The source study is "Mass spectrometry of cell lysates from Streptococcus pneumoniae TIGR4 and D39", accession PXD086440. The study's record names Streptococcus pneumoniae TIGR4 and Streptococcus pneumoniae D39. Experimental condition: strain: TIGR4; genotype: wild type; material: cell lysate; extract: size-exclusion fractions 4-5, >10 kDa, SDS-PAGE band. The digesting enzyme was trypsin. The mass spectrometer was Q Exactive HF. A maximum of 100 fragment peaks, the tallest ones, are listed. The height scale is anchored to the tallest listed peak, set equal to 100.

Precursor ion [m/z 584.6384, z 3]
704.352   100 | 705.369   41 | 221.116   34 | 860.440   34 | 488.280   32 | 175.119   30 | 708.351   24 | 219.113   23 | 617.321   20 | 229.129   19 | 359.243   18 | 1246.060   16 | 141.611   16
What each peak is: 175.119 is y(1) +R | 359.243 is y(3) +IA | 488.280 is y(4) +E | 617.321 is y(5) +E | 704.352 is y(6) +S | 860.440 is y(8) +GV | 229.129 is y(2)-NH3
What it could be: {"GKVM[+15.9949]FEIAGVSEEIAR": "probable, 90%"}
Modifications: oxidation on M4; Formula: C76H126N20O25S; Calculated mass: 1750.8924 Da; Mass error: +0.6 ppm; Explained intensity: 62%; Backbone bonds with an ion: 6 of 15; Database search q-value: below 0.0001; Protein: Large ribosomal subunit protein uL16 (rplP, Q04MM9); Protein positions: 100-115; Organism: Streptococcus pneumoniae; Order not fixed by the main ion series: G1-A8, G9-V10, I14-A15